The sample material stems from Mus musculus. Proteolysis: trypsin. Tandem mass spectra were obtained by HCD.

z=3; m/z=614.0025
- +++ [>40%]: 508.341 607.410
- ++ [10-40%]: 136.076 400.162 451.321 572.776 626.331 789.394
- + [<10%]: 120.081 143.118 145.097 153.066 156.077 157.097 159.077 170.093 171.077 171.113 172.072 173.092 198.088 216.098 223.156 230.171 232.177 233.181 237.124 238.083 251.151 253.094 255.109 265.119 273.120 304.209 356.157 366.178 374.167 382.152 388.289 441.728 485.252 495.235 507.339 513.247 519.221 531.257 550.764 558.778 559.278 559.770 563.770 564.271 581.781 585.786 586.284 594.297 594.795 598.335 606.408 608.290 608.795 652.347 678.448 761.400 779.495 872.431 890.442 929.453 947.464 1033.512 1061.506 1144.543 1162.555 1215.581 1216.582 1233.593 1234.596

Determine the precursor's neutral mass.
In daltons, 1838.986, from (m/z − 1.00728) × 3.

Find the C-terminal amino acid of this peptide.
Lysine (K).

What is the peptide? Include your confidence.
- FDHILYTGNTAVGK(tmtpro) | confident

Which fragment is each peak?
[(508.341, "y2+"), (607.410, "y3+"), (400.162, "b3+"), (136.076, "Imm-Y"), (451.321, "y1+"), (626.331, "b5+"), (572.776, "b10-H2O++"), (789.394, "b6+"), (513.247, "b4+"), (678.448, "y4+"), (1061.506, "b9+"), (890.442, "b7+"), (947.464, "b8+"), (255.109, "internal-TGN-H2O"), (198.088, "internal-NT-H2O"), (143.118, "internal-AV-CO"), (581.781, "b10++"), (1144.543, "b10-H2O+"), (929.453, "b8-H2O+"), (273.120, "internal-TGN"), (1234.596, "b11+ 13C"), (1216.582, "b11-H2O+ 13C"), (485.252, "a4+"), (120.081, "Imm-F"), (1233.593, "b11+"), (872.431, "b7-H2O+"), (216.098, "internal-NT"), (1215.581, "b11-H2O+"), (145.097, "internal-TA-CO"), (382.152, "b3-H2O+"), (1162.555, "b10+"), (304.209, "y3++"), (251.151, "internal-HI"), (173.092, "internal-TA"), (223.156, "internal-HI-CO"), (761.400, "a6+"), (172.072, "internal-GN"), (598.335, "a5+"), (253.094, "internal-DH"), (608.795, "b11-H2O++ 13C"), (265.119, "internal-YT"), (237.124, "internal-YT-CO"), (531.257, "b9++"), (157.097, "internal-VG"), (366.178, "internal-DHI"), (495.235, "b4-H2O+"), (171.113, "internal-AV"), (374.167, "internal-TGNT"), (779.495, "y5+"), (1033.512, "a9+"), (159.077, "internal-TG"), (608.290, "b11-H2O++")]

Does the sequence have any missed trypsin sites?
None were missed.

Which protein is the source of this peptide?
Aldehyde dehydrogenase family 3 member A2 (Aldh3a2, P47740), residues 178 to 191; the same sequence is also encoded elsewhere (other genes: 2).

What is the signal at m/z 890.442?
m/z 890.442 is assigned as b7+, that is, the first 7 residues (FDHILYT), charge 1+.